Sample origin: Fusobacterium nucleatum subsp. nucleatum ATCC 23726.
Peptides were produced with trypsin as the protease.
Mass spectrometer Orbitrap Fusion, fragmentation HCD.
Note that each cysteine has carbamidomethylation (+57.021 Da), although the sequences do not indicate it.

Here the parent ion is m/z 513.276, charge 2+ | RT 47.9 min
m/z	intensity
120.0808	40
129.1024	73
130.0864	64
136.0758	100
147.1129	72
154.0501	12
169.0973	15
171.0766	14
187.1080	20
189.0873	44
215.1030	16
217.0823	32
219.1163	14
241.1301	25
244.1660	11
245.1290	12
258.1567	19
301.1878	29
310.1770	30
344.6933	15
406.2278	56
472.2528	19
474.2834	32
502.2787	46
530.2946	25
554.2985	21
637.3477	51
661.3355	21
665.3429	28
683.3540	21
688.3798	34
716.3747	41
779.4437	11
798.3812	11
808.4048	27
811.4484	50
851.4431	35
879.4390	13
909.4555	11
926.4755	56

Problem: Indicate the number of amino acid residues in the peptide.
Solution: Residue count: 8.

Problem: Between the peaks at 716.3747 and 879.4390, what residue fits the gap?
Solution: The peaks are 163.0643 apart, matching tyrosine (Y) with residue mass 163.0633.

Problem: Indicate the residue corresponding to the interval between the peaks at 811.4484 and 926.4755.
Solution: Delta = 115.0271; match: aspartate (D) (residue mass 115.0269).

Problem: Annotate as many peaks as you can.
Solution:
ion	m/z
y1+ +K	147.1129
y2+ +Y	310.1770
y4+ +PF	554.2985
y6+ +TR	811.4484
y6++	406.2278
y7+ +D	926.4755
b2+ +VD	215.1030
b4+ +TR	472.2528
b6+ +PF	716.3747
b7+ +Y	879.4390
y1-H2O+	129.1024
y1-NH3+	130.0864
y7-NH3+	909.4555
a2+	187.1080
a6+	688.3798
a7+	851.4431
int(DT-CO)	189.0873
int(DT)	217.0823
int(PF)	245.1290
int(TR)	258.1567
int(TRPF)	502.2787
immonium F	120.0808
immonium Y	136.0758

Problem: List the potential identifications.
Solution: VDTRPFYK (confidence 99%)